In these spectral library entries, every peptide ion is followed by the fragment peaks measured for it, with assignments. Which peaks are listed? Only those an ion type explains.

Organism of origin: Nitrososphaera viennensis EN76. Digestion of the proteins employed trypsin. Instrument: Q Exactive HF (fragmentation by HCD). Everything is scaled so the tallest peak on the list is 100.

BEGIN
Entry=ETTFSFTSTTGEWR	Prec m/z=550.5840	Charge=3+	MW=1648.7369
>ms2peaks
mz[120.080]=100.0 <immonium F>,
mz[159.076]=4.1 <internal-TG>,
mz[159.091]=9.5 <immonium W>,
mz[161.091]=6.7 <internal-TS-CO>,
mz[171.076]=6.5 <internal-TS-H2O>,
mz[175.118]=14.3 <y1>,
mz[189.086]=5.8 <internal-TS>,
mz[203.102]=15.7 <a2>,
mz[207.112]=30.3 <internal-FS-CO>,
mz[213.086]=13.8 <b2-H2O>,
mz[221.128]=32.3 <internal-TF-CO>,
mz[231.097]=6.8 <b2>,
mz[231.112]=3.9 <internal-TF-H2O>,
mz[235.107]=18.4 <internal-FS>,
mz[249.123]=13.5 <internal-TF>,
mz[314.133]=11.3 <b3-H2O>,
mz[318.144]=16.6 <internal-TFS-H2O>,
mz[324.657]=7.8 <y5++>,
mz[336.153]=9.6 <internal-TFS>,
mz[344.169]=8.3 <y2-NH3>,
mz[361.197]=38.5 <y2>,
mz[366.175]=4.4 <y6-H2O++>,
mz[461.201]=8.6 <b4-H2O>,
mz[490.239]=8.5 <y3>,
mz[547.260]=67.1 <y4>,
mz[548.231]=4.6 <b5-H2O>,
mz[566.245]=4.3 <b5>,
mz[630.296]=3.6 <y5-H2O>,
mz[648.308]=65.9 <y5>,
mz[695.299]=4.0 <b6-H2O>,
mz[749.355]=35.1 <y6>,
mz[818.378]=4.3 <y7-H2O>,
mz[836.387]=42.0 <y7>,
mz[937.434]=14.5 <y8>,
mz[1153.518]=3.5 <y10-H2O>,
mz[1171.531]=3.6 <y10>
END
P(correct): 99%

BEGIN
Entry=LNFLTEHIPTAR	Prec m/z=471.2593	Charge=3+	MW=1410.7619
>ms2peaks
mz[120.080]=26.3 <immonium F>,
mz[175.118]=12.2 <y1>,
mz[200.139]=7.0 <a2>,
mz[211.107]=19.5 <b2-NH3>,
mz[215.138]=2.2 <internal-LT>,
mz[222.631]=6.0 <y4++>,
mz[223.155]=6.8 <internal-HI-CO>,
mz[228.133]=34.7 <b2>,
mz[233.164]=12.0 <internal-FL-CO>,
mz[234.123]=15.9 <internal-NF-CO>,
mz[249.097]=3.0 <internal-EH-H2O>,
mz[251.148]=5.7 <internal-HI>,
mz[261.159]=7.1 <internal-FL>,
mz[262.118]=8.2 <internal-NF>,
mz[267.108]=6.0 <internal-EH>,
mz[347.203]=4.3 <y3>,
mz[347.702]=18.7 <y6++>,
mz[350.145]=2.0 <internal-TEH-H2O>,
mz[358.175]=3.9 <b3-NH3>,
mz[368.155]=17.2 <internal-TEH>,
mz[375.201]=9.1 <b3>,
mz[403.217]=3.0 <y7-H2O++>,
mz[412.224]=4.0 <y7++>,
mz[426.247]=2.8 <y4-H2O>,
mz[427.227]=6.9 <y4-NH3>,
mz[444.255]=100.0 <y4>,
mz[462.746]=33.3 <y8++>,
mz[481.239]=9.6 <internal-LTEH>,
mz[510.283]=3.1 <y9-H2O++>,
mz[519.289]=21.7 <y9++>,
mz[557.339]=22.8 <y5>,
mz[583.816]=3.7 <b10++>,
mz[592.823]=34.3 <y10++>,
mz[641.331]=16.3 <y11-NH3++>,
mz[649.844]=31.3 <y11++>,
mz[694.396]=26.2 <y6>,
mz[823.440]=18.6 <y7>,
mz[838.409]=4.0 <b7-NH3>,
mz[855.430]=5.4 <b7>,
mz[924.486]=33.9 <y8>,
mz[1037.567]=8.6 <y9>
END
P(correct): 99%